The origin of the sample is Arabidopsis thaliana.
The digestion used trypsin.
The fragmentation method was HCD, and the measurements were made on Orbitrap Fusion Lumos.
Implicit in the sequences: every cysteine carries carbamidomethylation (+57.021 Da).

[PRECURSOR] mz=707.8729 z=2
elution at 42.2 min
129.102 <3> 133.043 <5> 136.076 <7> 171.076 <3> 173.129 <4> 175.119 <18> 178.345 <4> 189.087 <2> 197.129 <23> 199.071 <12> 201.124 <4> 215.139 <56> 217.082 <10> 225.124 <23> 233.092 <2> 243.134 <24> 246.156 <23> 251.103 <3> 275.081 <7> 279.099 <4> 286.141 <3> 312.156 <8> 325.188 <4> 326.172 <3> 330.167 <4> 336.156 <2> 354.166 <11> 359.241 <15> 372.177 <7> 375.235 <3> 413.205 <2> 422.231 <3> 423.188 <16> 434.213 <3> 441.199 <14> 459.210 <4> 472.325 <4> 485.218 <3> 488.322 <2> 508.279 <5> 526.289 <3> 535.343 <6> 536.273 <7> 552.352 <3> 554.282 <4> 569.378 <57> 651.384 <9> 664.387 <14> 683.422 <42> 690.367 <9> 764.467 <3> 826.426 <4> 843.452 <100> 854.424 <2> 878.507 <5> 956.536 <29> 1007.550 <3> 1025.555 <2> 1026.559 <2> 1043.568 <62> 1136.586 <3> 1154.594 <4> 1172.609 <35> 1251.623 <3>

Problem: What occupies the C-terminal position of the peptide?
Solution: Arginine, written R.

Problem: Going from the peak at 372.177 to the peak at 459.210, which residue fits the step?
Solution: A difference of 87.033 is observed; it matches serine (S), residue mass 87.032.

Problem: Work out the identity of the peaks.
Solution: [(175.119, "y1 +R"), (246.156, "y2 +A"), (359.241, "y3 +I"), (472.325, "y4 +I"), (569.378, "y5 +P"), (683.422, "y6 +N"), (843.452, "y7 +C"), (422.231, "y7^2+"), (956.536, "y8 +L"), (1043.568, "y9 +S"), (1172.609, "y10 +E"), (243.134, "b2 +EL"), (372.177, "b3 +E"), (459.210, "b4 +S"), (552.352, "y5-NH3"), (826.426, "y7-NH3"), (1025.555, "y9-H2O"), (1154.594, "y10-H2O"), (225.124, "b2-H2O"), (354.166, "b3-H2O"), (441.199, "b4-H2O"), (554.282, "b5-H2O"), (215.139, "a2"), (173.129, "internal SL-CO"), (189.087, "internal ES-CO"), (199.071, "internal ES-H2O"), (201.124, "internal SL"), (217.082, "internal ES"), (275.081, "internal CN"), (312.156, "internal LES-H2O"), (325.188, "internal NPI"), (330.167, "internal LES"), (485.218, "internal LCNP"), (133.043, "Imm-C(cam)"), (1026.559, "y9-H2O 13C")]

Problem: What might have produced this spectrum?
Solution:
1) ELESLCNPIIAR, secure, 99%
Probable co-eluting peptide: YDEENIYISIR/2 at m/z 707.85, with b2 279.099, y3 375.235, y4 488.322, y5 651.384, y6 764.467, y7 878.507, y8 1007.550, y10 1251.623